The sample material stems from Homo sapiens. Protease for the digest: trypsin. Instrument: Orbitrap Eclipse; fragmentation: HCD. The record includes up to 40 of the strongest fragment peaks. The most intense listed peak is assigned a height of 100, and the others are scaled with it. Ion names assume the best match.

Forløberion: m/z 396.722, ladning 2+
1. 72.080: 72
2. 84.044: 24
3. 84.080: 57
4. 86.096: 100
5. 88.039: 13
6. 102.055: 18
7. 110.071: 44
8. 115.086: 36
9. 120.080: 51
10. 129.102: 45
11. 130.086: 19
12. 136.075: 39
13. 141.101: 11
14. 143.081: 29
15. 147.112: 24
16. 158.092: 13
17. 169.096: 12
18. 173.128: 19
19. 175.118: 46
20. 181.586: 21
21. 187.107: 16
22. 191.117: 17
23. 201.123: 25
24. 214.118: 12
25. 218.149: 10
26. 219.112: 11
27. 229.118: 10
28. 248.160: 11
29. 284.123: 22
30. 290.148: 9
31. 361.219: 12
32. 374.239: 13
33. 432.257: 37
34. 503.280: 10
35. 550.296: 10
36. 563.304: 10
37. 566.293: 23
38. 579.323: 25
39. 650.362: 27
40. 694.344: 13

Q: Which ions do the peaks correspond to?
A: 72.08 Imm-V, 115.09 a2, 120.08 Imm-F, 143.08 b2, 158.09 y1-NH3, 175.12 y1, 214.12 b3, 290.15 internal AAF, 361.22 y3, 432.26 y4, 579.32 y5, 650.36 y6

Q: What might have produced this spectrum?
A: AAAFAVSR (0.98)

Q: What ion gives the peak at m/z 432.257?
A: The identity of the m/z 432.257 peak is y4: the last 4 residues (AVSR), charge 1+.

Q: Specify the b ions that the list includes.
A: b2 and b3.